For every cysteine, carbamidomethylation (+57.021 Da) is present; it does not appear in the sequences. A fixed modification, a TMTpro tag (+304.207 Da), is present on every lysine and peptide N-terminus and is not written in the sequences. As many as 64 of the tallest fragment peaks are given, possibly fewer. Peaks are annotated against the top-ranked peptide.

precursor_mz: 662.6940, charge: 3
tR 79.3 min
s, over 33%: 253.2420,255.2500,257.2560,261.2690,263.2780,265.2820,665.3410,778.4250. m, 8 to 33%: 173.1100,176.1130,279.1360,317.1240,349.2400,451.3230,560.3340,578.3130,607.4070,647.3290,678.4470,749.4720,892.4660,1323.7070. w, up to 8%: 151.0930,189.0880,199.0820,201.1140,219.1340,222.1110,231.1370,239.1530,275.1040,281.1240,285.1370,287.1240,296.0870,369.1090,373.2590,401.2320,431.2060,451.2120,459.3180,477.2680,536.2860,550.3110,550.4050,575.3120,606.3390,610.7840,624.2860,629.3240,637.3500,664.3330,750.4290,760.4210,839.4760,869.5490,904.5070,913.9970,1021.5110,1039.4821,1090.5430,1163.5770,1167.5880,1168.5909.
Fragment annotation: 451.3230 = y1 +K; 607.4070 = y3 +GV; 678.4470 = y4 +A; 749.4720 = y5 +A; 477.2680 = b2 +DG; 578.3130 = b3 +T; 665.3410 = b4 +S; 778.4250 = b5 +L; 892.4660 = b6 +N; 1021.5110 = b7 +E; 647.3290 = b4-H2O; 760.4210 = b5-H2O; 1090.5430 = b8-H2O; 550.3110 = a3; 637.3500 = a4; 750.4290 = a5
Peptide candidates:
- DGTSLNESEAAGVK - 99%
Modifications: only the fixed ones
Elemental formula: C71[13C]14H142N18[15N]4O31
Calculated mass: 1985.0562 Da
Precursor error: +2.0 ppm
Explained intensity: 24%
Backbone bonds with an ion: 10 of 13
Taxon: Cricetulus griseus
Order not shown by the fragments: D1-G2, S8-E9, G12-V13

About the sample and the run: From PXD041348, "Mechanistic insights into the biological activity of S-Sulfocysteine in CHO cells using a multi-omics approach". The biological source of the sample is Cricetulus griseus. Sample conditions: run type: fraction series; strain: CHO-K1 GS; material: cells; extract: tryptic peptides, high pH reversed-phase fraction; fraction: fraction 1. Digestion was done with trypsin. MS used: timsTOF Pro.